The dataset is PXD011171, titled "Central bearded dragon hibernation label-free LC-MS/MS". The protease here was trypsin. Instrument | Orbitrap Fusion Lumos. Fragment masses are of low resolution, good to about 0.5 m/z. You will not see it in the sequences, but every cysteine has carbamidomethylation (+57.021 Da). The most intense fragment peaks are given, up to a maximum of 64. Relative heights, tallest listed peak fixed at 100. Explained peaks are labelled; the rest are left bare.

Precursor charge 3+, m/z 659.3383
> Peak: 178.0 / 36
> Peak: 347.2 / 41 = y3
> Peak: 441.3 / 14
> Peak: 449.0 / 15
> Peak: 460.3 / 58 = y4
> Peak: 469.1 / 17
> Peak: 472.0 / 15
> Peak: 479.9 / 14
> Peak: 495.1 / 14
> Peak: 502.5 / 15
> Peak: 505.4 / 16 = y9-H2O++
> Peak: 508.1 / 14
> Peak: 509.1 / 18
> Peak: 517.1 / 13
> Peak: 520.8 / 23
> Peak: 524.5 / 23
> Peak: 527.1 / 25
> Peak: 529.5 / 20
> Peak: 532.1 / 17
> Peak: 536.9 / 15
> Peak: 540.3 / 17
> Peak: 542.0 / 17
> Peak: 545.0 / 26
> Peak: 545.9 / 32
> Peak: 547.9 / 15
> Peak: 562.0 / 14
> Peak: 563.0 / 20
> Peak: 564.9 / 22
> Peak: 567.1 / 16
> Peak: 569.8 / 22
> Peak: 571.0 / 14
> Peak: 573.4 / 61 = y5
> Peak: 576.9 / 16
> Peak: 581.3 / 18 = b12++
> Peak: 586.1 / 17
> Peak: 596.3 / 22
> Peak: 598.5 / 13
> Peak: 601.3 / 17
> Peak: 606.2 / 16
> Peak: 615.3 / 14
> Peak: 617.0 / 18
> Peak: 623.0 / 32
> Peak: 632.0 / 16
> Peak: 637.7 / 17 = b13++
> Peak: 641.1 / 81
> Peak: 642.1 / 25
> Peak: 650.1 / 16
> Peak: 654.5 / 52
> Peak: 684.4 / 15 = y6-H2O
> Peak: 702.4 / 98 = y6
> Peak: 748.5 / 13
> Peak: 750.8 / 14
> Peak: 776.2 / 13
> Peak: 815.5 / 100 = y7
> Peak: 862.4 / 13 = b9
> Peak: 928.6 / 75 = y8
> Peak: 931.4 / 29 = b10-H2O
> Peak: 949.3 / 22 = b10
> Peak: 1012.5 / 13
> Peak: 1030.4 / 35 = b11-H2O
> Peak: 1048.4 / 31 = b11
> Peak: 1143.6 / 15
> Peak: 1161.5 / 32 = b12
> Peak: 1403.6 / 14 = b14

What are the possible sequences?
#1 AMEGAGTDESVLIEILATR: 0.99

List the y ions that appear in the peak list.
y3, y4, y5, y6, y7 and y8.

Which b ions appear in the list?
b9, b10, b11, b12, b13 and b14.

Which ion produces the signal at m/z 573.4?
You are looking at y5 at m/z 573.4, which corresponds to the last 5 residues (ILATR), charge 1+.